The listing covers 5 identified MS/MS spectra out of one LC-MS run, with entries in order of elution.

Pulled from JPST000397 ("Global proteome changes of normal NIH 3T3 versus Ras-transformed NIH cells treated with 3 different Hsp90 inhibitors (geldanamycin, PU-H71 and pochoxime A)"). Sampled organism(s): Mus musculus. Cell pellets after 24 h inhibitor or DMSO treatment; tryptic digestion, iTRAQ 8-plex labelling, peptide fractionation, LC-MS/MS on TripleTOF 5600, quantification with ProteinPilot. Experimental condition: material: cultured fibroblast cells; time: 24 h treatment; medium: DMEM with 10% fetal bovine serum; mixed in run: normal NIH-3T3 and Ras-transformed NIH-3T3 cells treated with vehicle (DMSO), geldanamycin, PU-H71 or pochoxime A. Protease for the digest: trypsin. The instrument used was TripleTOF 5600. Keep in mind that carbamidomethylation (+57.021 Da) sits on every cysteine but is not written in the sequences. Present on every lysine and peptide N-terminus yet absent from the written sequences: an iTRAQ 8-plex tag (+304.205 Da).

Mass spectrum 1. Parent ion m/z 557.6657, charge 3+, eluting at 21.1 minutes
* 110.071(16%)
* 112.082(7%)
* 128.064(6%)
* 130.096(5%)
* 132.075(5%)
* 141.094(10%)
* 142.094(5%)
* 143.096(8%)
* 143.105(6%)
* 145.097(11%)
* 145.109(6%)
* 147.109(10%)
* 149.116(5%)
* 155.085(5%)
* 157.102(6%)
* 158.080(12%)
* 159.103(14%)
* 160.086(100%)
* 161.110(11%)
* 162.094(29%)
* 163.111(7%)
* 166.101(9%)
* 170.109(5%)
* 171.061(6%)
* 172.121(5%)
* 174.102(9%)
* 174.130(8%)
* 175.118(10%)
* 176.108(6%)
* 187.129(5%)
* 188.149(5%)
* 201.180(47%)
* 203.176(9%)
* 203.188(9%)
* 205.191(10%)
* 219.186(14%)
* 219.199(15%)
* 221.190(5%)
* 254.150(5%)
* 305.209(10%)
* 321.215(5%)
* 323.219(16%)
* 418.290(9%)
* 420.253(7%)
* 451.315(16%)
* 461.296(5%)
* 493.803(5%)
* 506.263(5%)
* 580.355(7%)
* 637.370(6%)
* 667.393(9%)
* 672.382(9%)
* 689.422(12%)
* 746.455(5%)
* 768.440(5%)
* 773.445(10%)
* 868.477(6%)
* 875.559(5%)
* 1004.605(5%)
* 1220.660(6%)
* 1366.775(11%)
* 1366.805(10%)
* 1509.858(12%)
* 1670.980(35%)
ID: LRDTLTSEK 0.90
From protein: Calcyclin-binding protein (Cacybp, Q9CXW3); Location: 27-35; Protein's organism: Mus musculus
Explained peaks:
* 110.071(16%) unassigned
* 112.082(7%) unassigned
* 128.064(6%) unassigned
* 130.096(5%) unassigned
* 132.075(5%) unassigned
* 141.094(10%) unassigned
* 142.094(5%) unassigned
* 143.096(8%) unassigned
* 143.105(6%) unassigned
* 145.097(11%) unassigned
* 145.109(6%) unassigned
* 147.109(10%) unassigned
* 149.116(5%) unassigned
* 155.085(5%) unassigned
* 157.102(6%) unassigned
* 158.080(12%) unassigned
* 159.103(14%) unassigned
* 160.086(100%) unassigned
* 161.110(11%) unassigned
* 162.094(29%) unassigned
* 163.111(7%) unassigned
* 166.101(9%) unassigned
* 170.109(5%) unassigned
* 171.061(6%) unassigned
* 172.121(5%) unassigned
* 174.102(9%) unassigned
* 174.130(8%) unassigned
* 175.118(10%) unassigned
* 176.108(6%) unassigned
* 187.129(5%) unassigned
* 188.149(5%) unassigned
* 201.180(47%) unassigned
* 203.176(9%) unassigned
* 203.188(9%) unassigned
* 205.191(10%) unassigned
* 219.186(14%) unassigned
* 219.199(15%) unassigned
* 221.190(5%) unassigned
* 254.150(5%) unassigned
* 305.209(10%) intact tag
* 321.215(5%) unassigned
* 323.219(16%) unassigned
* 418.290(9%) b(1)
* 420.253(7%) unassigned
* 451.315(16%) y(1)
* 461.296(5%) unassigned
* 493.803(5%) b(6)-H2O²⁺
* 506.263(5%) unassigned
* 580.355(7%) y(2)
* 637.370(6%) unassigned
* 667.393(9%) y(3)
* 672.382(9%) b(3)-NH3
* 689.422(12%) b(3)
* 746.455(5%) unassigned
* 768.440(5%) y(4)
* 773.445(10%) b(4)-NH3
* 868.477(6%) unassigned
* 875.559(5%) unassigned
* 1004.605(5%) b(6)
* 1220.660(6%) b(8)
* 1366.775(11%) unassigned
* 1366.805(10%) unassigned
* 1509.858(12%) unassigned
* 1670.980(35%) p

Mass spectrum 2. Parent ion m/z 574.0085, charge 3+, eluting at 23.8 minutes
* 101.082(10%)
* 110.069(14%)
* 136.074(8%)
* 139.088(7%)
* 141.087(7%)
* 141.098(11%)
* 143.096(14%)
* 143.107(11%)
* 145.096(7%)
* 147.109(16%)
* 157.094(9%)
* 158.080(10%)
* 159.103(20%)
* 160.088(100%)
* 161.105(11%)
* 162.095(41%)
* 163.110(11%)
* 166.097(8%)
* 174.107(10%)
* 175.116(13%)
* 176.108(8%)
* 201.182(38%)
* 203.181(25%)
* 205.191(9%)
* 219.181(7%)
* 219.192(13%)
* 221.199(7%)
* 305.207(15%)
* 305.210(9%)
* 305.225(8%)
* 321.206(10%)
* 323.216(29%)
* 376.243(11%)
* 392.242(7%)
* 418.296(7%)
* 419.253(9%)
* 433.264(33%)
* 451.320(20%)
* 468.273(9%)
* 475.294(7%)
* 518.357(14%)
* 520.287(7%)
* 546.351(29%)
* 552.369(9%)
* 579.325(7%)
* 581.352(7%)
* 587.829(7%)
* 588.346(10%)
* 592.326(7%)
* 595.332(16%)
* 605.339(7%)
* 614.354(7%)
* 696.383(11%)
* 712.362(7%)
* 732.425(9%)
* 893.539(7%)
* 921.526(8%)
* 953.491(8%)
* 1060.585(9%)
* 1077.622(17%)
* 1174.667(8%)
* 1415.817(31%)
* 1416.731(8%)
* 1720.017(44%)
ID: AGLPPSPALPRPSR 0.90
From protein: Synaptopodin (Synpo, Q8CC35); Location: 849-862; Protein's organism: Mus musculus
Explained peaks:
* 101.082(10%) unassigned
* 110.069(14%) unassigned
* 136.074(8%) unassigned
* 139.088(7%) unassigned
* 141.087(7%) unassigned
* 141.098(11%) unassigned
* 143.096(14%) unassigned
* 143.107(11%) unassigned
* 145.096(7%) unassigned
* 147.109(16%) unassigned
* 157.094(9%) unassigned
* 158.080(10%) unassigned
* 159.103(20%) unassigned
* 160.088(100%) unassigned
* 161.105(11%) unassigned
* 162.095(41%) unassigned
* 163.110(11%) unassigned
* 166.097(8%) unassigned
* 174.107(10%) unassigned
* 175.116(13%) y(1)
* 176.108(8%) unassigned
* 201.182(38%) unassigned
* 203.181(25%) unassigned
* 205.191(9%) unassigned
* 219.181(7%) unassigned
* 219.192(13%) unassigned
* 221.199(7%) unassigned
* 305.207(15%) unassigned
* 305.210(9%) intact tag
* 305.225(8%) unassigned
* 321.206(10%) unassigned
* 323.216(29%) unassigned
* 376.243(11%) b(1)
* 392.242(7%) unassigned
* 418.296(7%) unassigned
* 419.253(9%) unassigned
* 433.264(33%) b(2)
* 451.320(20%) unassigned
* 468.273(9%) unassigned
* 475.294(7%) unassigned
* 518.357(14%) a(3)
* 520.287(7%) unassigned
* 546.351(29%) b(3)
* 552.369(9%) unassigned
* 579.325(7%) y(11)-NH3²⁺
* 581.352(7%) unassigned
* 587.829(7%) y(11)²⁺
* 588.346(10%) unassigned
* 592.326(7%) unassigned
* 595.332(16%) y(5)-NH3
* 605.339(7%) unassigned
* 614.354(7%) unassigned
* 696.383(11%) unassigned
* 712.362(7%) unassigned
* 732.425(9%) unassigned
* 893.539(7%) y(8)
* 921.526(8%) unassigned
* 953.491(8%) unassigned
* 1060.585(9%) y(10)-NH3
* 1077.622(17%) y(10)
* 1174.667(8%) y(11)
* 1415.817(31%) unassigned
* 1416.731(8%) unassigned
* 1720.017(44%) unassigned

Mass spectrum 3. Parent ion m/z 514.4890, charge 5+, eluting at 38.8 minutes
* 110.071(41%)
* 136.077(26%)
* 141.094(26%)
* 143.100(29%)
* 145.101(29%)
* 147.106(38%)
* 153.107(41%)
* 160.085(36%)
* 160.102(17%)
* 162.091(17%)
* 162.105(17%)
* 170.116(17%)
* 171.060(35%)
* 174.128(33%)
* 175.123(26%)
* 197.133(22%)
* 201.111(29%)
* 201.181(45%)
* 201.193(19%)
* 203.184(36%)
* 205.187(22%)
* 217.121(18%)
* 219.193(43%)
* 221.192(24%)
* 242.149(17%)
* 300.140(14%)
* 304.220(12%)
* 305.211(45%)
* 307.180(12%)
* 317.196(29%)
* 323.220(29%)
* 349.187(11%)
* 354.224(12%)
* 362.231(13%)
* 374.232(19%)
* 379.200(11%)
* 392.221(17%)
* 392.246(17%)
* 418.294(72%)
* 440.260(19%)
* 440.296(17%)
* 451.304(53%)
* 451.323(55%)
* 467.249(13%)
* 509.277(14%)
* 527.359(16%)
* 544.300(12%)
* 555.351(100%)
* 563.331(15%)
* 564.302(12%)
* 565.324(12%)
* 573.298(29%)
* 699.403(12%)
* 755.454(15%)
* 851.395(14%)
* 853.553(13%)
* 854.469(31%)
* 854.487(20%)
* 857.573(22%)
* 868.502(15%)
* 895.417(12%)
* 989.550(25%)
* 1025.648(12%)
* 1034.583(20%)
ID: IHPMAYQLQLQAASNFK 0.90
From protein: Casein kinase II subunit beta (Csnk2b, P67871); Location: 192-208; Protein's organism: Mus musculus
Explained peaks:
* 110.071(41%) H immonium
* 136.077(26%) Y immonium
* 141.094(26%) unassigned
* 143.100(29%) unassigned
* 145.101(29%) unassigned
* 147.106(38%) unassigned
* 153.107(41%) unassigned
* 160.085(36%) unassigned
* 160.102(17%) unassigned
* 162.091(17%) unassigned
* 162.105(17%) unassigned
* 170.116(17%) unassigned
* 171.060(35%) unassigned
* 174.128(33%) unassigned
* 175.123(26%) unassigned
* 197.133(22%) unassigned
* 201.111(29%) unassigned
* 201.181(45%) unassigned
* 201.193(19%) unassigned
* 203.184(36%) unassigned
* 205.187(22%) unassigned
* 217.121(18%) unassigned
* 219.193(43%) unassigned
* 221.192(24%) unassigned
* 242.149(17%) unassigned
* 300.140(14%) unassigned
* 304.220(12%) unassigned
* 305.211(45%) intact tag
* 307.180(12%) unassigned
* 317.196(29%) unassigned
* 323.220(29%) unassigned
* 349.187(11%) unassigned
* 354.224(12%) unassigned
* 362.231(13%) unassigned
* 374.232(19%) unassigned
* 379.200(11%) unassigned
* 392.221(17%) b(4)²⁺
* 392.246(17%) unassigned
* 418.294(72%) b(1)
* 440.260(19%) unassigned
* 440.296(17%) unassigned
* 451.304(53%) unassigned
* 451.323(55%) y(1)
* 467.249(13%) unassigned
* 509.277(14%) b(6)²⁺
* 527.359(16%) a(2)
* 544.300(12%) unassigned
* 555.351(100%) b(2)
* 563.331(15%) unassigned
* 564.302(12%) b(7)-H2O²⁺
* 565.324(12%) unassigned
* 573.298(29%) b(7)²⁺
* 699.403(12%) unassigned
* 755.454(15%) unassigned
* 851.395(14%) unassigned
* 853.553(13%) unassigned
* 854.469(31%) unassigned
* 854.487(20%) b(5)
* 857.573(22%) unassigned
* 868.502(15%) unassigned
* 895.417(12%) unassigned
* 989.550(25%) unassigned
* 1025.648(12%) unassigned
* 1034.583(20%) unassigned

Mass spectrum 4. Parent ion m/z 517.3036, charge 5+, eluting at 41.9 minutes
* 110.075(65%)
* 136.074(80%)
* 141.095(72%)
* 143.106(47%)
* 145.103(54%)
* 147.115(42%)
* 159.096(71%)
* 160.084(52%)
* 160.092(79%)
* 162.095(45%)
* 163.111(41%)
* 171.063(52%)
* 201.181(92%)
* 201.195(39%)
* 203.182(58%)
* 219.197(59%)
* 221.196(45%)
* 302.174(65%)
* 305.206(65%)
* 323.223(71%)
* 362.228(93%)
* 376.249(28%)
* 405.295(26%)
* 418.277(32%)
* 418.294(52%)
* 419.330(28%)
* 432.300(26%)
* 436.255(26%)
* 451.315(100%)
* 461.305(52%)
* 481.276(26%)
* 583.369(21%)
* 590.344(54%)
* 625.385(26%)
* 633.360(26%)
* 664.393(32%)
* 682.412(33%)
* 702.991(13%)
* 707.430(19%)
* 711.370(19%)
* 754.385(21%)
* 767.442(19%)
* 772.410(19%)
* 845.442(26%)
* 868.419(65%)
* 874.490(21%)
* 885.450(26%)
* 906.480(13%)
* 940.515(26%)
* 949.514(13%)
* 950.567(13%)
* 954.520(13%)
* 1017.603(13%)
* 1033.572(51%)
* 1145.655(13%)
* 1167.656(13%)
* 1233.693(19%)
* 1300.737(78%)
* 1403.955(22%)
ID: GIDYDKLIVQFGSSK 0.99
From protein: Tryptophan--tRNA ligase, cytoplasmic (Wars1, P32921); Location: 101-115; Protein's organism: Mus musculus
Explained peaks:
* 110.075(65%) unassigned
* 136.074(80%) Y immonium
* 141.095(72%) unassigned
* 143.106(47%) unassigned
* 145.103(54%) unassigned
* 147.115(42%) unassigned
* 159.096(71%) unassigned
* 160.084(52%) unassigned
* 160.092(79%) unassigned
* 162.095(45%) unassigned
* 163.111(41%) unassigned
* 171.063(52%) unassigned
* 201.181(92%) unassigned
* 201.195(39%) unassigned
* 203.182(58%) unassigned
* 219.197(59%) unassigned
* 221.196(45%) unassigned
* 302.174(65%) unassigned
* 305.206(65%) unassigned
* 323.223(71%) unassigned
* 362.228(93%) b(1)
* 376.249(28%) unassigned
* 405.295(26%) unassigned
* 418.277(32%) unassigned
* 418.294(52%) unassigned
* 419.330(28%) unassigned
* 432.300(26%) unassigned
* 436.255(26%) unassigned
* 451.315(100%) y(1)
* 461.305(52%) unassigned
* 481.276(26%) unassigned
* 583.369(21%) unassigned
* 590.344(54%) b(3)
* 625.385(26%) y(3)
* 633.360(26%) unassigned
* 664.393(32%) y(4)-H2O
* 682.412(33%) y(4)
* 702.991(13%) unassigned
* 707.430(19%) unassigned
* 711.370(19%) unassigned
* 754.385(21%) unassigned
* 767.442(19%) unassigned
* 772.410(19%) unassigned
* 845.442(26%) unassigned
* 868.419(65%) b(5)
* 874.490(21%) unassigned
* 885.450(26%) unassigned
* 906.480(13%) unassigned
* 940.515(26%) y(6)-NH3
* 949.514(13%) unassigned
* 950.567(13%) unassigned
* 954.520(13%) unassigned
* 1017.603(13%) unassigned
* 1033.572(51%) unassigned
* 1145.655(13%) unassigned
* 1167.656(13%) unassigned
* 1233.693(19%) unassigned
* 1300.737(78%) b(6)
* 1403.955(22%) unassigned

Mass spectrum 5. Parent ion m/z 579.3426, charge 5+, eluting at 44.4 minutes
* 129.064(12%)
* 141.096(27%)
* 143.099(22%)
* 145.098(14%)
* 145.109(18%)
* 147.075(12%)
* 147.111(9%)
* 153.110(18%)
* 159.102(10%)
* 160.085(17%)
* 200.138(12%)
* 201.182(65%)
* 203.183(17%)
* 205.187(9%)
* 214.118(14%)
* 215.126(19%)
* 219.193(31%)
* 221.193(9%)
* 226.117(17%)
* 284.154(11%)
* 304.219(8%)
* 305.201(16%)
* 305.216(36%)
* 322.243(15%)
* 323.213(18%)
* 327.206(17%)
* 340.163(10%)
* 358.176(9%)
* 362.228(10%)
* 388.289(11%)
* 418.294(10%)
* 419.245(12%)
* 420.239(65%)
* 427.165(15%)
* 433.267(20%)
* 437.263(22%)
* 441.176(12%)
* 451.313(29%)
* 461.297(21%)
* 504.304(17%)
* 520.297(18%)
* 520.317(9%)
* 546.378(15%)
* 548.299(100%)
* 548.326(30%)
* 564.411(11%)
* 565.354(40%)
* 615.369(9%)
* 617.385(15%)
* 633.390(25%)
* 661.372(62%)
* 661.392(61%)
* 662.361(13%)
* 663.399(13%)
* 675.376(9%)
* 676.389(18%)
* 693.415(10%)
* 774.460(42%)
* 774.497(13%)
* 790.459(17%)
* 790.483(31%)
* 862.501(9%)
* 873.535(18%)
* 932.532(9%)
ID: DQLIVNLLKEEQAPQNK 0.99
From protein: L-lactate dehydrogenase A chain (Ldha, P06151); Location: 6-22; Protein's organism: Mus musculus
Explained peaks:
* 129.064(12%) unassigned
* 141.096(27%) unassigned
* 143.099(22%) unassigned
* 145.098(14%) unassigned
* 145.109(18%) unassigned
* 147.075(12%) unassigned
* 147.111(9%) unassigned
* 153.110(18%) unassigned
* 159.102(10%) unassigned
* 160.085(17%) unassigned
* 200.138(12%) unassigned
* 201.182(65%) unassigned
* 203.183(17%) unassigned
* 205.187(9%) unassigned
* 214.118(14%) unassigned
* 215.126(19%) unassigned
* 219.193(31%) unassigned
* 221.193(9%) unassigned
* 226.117(17%) unassigned
* 284.154(11%) unassigned
* 304.219(8%) unassigned
* 305.201(16%) unassigned
* 305.216(36%) unassigned
* 322.243(15%) unassigned
* 323.213(18%) unassigned
* 327.206(17%) unassigned
* 340.163(10%) internal-PQN
* 358.176(9%) unassigned
* 362.228(10%) unassigned
* 388.289(11%) unassigned
* 418.294(10%) unassigned
* 419.245(12%) unassigned
* 420.239(65%) b(1)
* 427.165(15%) unassigned
* 433.267(20%) unassigned
* 437.263(22%) unassigned
* 441.176(12%) unassigned
* 451.313(29%) y(1)
* 461.297(21%) unassigned
* 504.304(17%) unassigned
* 520.297(18%) a(2)
* 520.317(9%) unassigned
* 546.378(15%) unassigned
* 548.299(100%) b(2)
* 548.326(30%) y(2)-NH3
* 564.411(11%) unassigned
* 565.354(40%) y(2)
* 615.369(9%) unassigned
* 617.385(15%) unassigned
* 633.390(25%) a(3)
* 661.372(62%) unassigned
* 661.392(61%) b(3)
* 662.361(13%) unassigned
* 663.399(13%) unassigned
* 675.376(9%) unassigned
* 676.389(18%) y(3)-NH3
* 693.415(10%) y(3)
* 774.460(42%) b(4)
* 774.497(13%) unassigned
* 790.459(17%) unassigned
* 790.483(31%) y(4)
* 862.501(9%) unassigned
* 873.535(18%) b(5)
* 932.532(9%) unassigned